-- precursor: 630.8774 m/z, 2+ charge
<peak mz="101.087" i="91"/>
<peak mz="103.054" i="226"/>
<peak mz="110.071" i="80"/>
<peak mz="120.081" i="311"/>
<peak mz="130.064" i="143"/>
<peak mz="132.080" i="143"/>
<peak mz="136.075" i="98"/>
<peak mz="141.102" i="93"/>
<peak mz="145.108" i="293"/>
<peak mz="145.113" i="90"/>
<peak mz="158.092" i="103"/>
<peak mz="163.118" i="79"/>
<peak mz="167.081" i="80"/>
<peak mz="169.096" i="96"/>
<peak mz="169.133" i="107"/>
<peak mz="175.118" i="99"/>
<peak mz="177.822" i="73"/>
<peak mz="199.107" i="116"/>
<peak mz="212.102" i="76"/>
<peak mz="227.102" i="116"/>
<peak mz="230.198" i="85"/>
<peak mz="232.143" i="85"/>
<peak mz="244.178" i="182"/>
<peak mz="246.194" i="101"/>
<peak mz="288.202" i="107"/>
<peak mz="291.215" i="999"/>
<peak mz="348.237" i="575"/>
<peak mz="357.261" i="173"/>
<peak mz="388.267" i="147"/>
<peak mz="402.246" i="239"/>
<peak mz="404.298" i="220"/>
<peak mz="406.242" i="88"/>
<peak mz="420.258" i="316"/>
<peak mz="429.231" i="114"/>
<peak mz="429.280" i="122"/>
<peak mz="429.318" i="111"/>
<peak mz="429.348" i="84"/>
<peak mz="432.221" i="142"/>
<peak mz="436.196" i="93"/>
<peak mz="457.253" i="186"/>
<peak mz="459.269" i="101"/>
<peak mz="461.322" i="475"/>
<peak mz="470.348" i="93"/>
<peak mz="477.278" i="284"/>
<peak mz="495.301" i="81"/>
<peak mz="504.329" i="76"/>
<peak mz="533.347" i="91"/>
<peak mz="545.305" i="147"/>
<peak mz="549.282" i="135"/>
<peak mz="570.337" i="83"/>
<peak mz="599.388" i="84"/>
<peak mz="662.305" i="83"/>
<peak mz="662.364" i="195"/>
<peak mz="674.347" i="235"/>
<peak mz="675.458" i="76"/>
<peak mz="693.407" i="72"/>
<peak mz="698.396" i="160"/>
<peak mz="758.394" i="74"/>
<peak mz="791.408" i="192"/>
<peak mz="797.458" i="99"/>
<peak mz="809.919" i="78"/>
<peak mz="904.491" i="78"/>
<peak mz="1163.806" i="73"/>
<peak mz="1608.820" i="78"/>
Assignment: [+144.1021]-VLIEILC[+57.0215]TR 0.90
Modified residues: an iTRAQ 4-plex tag on the N-terminus and carbamidomethylation on C7
Calculated mass: 1259.7393 Da
Backbone bonds with an ion: 7 of 8
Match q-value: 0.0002
Protein match: Annexin A7 (ANXA7, P20073)
Precursor neutral mass: 1259.740 Da
Fragment assignments:
175.118	y(1)
436.196	y(3)
549.282	y(4)
662.364	y(5)
791.408	y(6)
904.491	y(7)
244.178	b(1)
357.261	b(2)
470.348	b(3)
599.388	b(4)
158.092	y(1)-NH3
145.108	intact tag

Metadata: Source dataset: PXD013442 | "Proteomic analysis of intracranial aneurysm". This sample is of Homo sapiens origin. Cleavage enzyme: trypsin. Fragment spectra were generated by HCD and measured on LTQ Orbitrap.